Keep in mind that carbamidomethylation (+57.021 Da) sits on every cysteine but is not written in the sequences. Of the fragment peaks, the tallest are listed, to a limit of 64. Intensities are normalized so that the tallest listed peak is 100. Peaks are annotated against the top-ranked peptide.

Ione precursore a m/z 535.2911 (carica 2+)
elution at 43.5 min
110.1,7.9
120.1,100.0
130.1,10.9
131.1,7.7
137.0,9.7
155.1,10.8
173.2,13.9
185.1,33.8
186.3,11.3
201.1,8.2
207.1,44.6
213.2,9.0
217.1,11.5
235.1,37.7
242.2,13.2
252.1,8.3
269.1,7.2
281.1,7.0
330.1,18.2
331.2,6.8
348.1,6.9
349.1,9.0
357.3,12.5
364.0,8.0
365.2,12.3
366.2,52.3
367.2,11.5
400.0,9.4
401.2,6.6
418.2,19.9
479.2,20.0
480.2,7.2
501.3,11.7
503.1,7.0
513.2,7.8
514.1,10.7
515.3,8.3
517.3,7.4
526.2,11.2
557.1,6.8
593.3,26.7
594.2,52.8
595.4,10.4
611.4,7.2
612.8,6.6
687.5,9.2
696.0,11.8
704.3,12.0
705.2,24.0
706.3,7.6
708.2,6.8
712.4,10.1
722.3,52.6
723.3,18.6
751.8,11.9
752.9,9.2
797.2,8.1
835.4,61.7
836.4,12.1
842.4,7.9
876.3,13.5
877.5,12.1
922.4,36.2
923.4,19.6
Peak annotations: 137.0 -> y1-H2O, 155.1 -> y1, 207.1 -> a2, 217.1 -> b2-H2O, 235.1 -> b2, 252.1 -> y2-NH3, 269.1 -> y2, 330.1 -> b3-H2O, 348.1 -> b3, 349.1 -> y3-NH3, 366.2 -> y3, 367.2 -> y3 M+1, 418.2 -> y7++, 479.2 -> y4, 480.2 -> y4 M+1, 526.2 -> precursor-H2O++, 594.2 -> y5, 595.4 -> y5 M+1, 704.3 -> b6, 722.3 -> y6, 723.3 -> y6 M+1, 835.4 -> y7, 836.4 -> y7 M+1, 922.4 -> y8, 923.4 -> y8 M+1
ID: FSLQDLPNK[+8.0142]
P(correct): 99%
Alternative assignments: -
Calculated monoisotopic mass: 1068.5695 Da
Error: -1.7 ppm
Share of listed intensity explained: 52%
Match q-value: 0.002
Precursor neutral mass: 1068.568 Da
Order not shown by the fragments: none

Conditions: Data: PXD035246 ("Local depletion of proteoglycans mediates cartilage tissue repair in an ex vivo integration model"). The sample was sourced from Sus scrofa domesticus. Experimental condition: material: articular cartilage explant; medium: SILAC DMEM with 10% dialyzed FBS, heavy arginine and lysine. Enzyme: trypsin. Setup: Orbitrap Fusion Lumos, HCD. Low-resolution MS/MS; allow 0.5 m/z on fragment masses.